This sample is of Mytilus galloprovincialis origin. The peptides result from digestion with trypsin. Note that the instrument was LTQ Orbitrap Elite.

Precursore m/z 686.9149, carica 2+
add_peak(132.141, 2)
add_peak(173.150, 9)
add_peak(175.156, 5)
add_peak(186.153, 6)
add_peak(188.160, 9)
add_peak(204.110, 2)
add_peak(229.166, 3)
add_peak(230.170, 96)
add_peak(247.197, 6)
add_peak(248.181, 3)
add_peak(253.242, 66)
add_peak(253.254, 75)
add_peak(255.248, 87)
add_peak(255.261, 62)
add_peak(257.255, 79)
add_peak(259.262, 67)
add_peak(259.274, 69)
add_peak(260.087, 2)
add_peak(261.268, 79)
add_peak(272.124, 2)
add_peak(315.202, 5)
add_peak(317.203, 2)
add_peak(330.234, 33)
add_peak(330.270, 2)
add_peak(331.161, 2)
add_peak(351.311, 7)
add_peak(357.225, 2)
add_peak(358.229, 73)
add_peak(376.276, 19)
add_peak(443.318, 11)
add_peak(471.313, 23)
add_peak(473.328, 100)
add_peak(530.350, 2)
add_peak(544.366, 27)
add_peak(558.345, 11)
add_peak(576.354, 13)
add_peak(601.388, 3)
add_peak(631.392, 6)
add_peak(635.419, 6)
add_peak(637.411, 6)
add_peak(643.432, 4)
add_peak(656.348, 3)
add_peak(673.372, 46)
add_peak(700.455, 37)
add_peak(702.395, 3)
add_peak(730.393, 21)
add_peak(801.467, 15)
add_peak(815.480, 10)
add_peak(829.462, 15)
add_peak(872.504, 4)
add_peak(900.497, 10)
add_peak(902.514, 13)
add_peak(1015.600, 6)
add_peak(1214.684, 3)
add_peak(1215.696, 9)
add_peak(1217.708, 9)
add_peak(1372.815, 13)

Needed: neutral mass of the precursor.
It comes to 1371.815 Da, via (m/z − 1.00728) × 2.

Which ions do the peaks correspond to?
y1 +K[+229.1629] 376.276, y2 +P 473.328, y3 +G 530.350, y4 +I 643.432, y5 +G 700.455, y6 +D 815.480, b1 +[+229.1629]-S 317.203, b4 +AGL 558.345, b5 +D 673.372, b6 +G 730.393, b8 +IG 900.497, a6 702.395, a8 872.504, prec 1372.815, whole tag 230.170

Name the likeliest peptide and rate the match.
#1 [+229.1629]-SAGLDGIGPK[+229.1629], 0.99